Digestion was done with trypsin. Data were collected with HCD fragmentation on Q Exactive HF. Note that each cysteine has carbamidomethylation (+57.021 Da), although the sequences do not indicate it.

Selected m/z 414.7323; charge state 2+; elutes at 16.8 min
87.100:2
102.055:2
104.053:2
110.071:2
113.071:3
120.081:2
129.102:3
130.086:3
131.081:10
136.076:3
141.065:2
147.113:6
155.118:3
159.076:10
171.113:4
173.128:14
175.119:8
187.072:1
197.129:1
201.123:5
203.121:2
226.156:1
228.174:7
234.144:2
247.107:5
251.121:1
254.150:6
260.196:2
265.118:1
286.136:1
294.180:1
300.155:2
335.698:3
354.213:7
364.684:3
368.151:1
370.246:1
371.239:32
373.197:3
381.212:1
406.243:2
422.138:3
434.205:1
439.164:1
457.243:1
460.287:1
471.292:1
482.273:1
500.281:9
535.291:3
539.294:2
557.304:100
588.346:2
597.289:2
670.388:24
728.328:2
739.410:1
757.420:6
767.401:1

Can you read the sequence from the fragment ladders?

The uncharged mass of the precursor at m/z 414.7323 (2+) is 827.450 Da.

Take water plus a proton (19.018) as the start and read the y series from the C-terminus:
y1 175.119: +156.101 = R
y3 371.239: +196.120 = tentatively P + V, order unknown
y4 500.281: +129.042 = E
y5 557.304: +57.023 = G
y6 670.388: +113.084 = L/I
y7 757.420: +87.032 = S
Beyond the last y ion, up to the whole peptide (MH+): 71.04 = A

What the steps support is ASLGE<196.120>R; they leave the rest open. Read L as L or I.

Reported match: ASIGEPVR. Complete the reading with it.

The gap of 196.120 is PV, calculated 196.121.
Whole peptide: calculated 827.450 Da, measured 827.450.

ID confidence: 0.99
Identified fragments:
m/z 175.119: y1+
m/z 371.239: y3+
m/z 500.281: y4+
m/z 557.304: y5+
m/z 670.388: y6+
m/z 335.698: y6++
m/z 757.420: y7+
m/z 159.076: b2+
m/z 354.213: y3-NH3+
m/z 482.273: y4-H2O+
m/z 539.294: y5-H2O+
m/z 739.410: y7-H2O+
m/z 141.065: b2-H2O+
m/z 254.150: b3-H2O+
m/z 131.081: a2+
m/z 171.113: int. IG
m/z 173.128: int. SI-CO
m/z 187.072: int. GE
m/z 197.129: int. PV
m/z 201.123: int. SI
m/z 300.155: int. IGE
m/z 102.055: immonium E